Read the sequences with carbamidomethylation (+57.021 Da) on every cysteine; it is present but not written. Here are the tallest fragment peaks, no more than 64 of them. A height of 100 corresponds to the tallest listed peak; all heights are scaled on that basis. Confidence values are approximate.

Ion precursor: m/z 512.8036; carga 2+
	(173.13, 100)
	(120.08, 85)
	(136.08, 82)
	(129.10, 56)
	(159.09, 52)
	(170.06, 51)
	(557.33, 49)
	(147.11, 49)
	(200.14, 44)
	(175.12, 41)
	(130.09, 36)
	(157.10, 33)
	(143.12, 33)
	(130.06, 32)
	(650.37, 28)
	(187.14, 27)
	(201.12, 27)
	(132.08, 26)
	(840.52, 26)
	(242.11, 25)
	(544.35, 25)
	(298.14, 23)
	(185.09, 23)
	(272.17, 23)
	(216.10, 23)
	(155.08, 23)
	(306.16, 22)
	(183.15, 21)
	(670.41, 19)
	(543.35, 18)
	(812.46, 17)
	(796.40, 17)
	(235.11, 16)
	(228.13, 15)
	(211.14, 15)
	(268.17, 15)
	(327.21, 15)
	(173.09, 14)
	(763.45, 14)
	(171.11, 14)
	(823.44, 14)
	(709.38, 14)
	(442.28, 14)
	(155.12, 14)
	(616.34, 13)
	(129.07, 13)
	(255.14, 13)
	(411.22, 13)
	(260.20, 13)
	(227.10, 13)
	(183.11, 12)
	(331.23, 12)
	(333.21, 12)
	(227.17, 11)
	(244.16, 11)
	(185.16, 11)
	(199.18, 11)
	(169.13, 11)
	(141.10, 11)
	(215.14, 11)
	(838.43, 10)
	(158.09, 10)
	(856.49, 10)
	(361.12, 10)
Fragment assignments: [(147.11, "y1 +K"), (260.20, "y2 +L"), (331.23, "y3 +A"), (557.33, "y5 +PE"), (670.41, "y6 +L"), (840.52, "y8 +GL"), (185.09, "b2 +SP"), (242.11, "b3 +G"), (129.10, "y1-H2O"), (130.09, "y1-NH3"), (157.10, "a2")]
Ranking:
- SPGLLPEALK (99%)
Modifications: none; Elemental formula: C47H81N11O14; Calculated monoisotopic mass: 1023.5964 Da; Backbone bonds with an ion: 7 of 9; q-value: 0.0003

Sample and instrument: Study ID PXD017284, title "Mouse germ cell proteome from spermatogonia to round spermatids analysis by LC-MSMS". Source species: Mus musculus. Sample conditions: material: male germ cells; fraction: fraction 3. The digestion used trypsin. The fragmentation method was HCD, and the measurements were made on Q Exactive HF.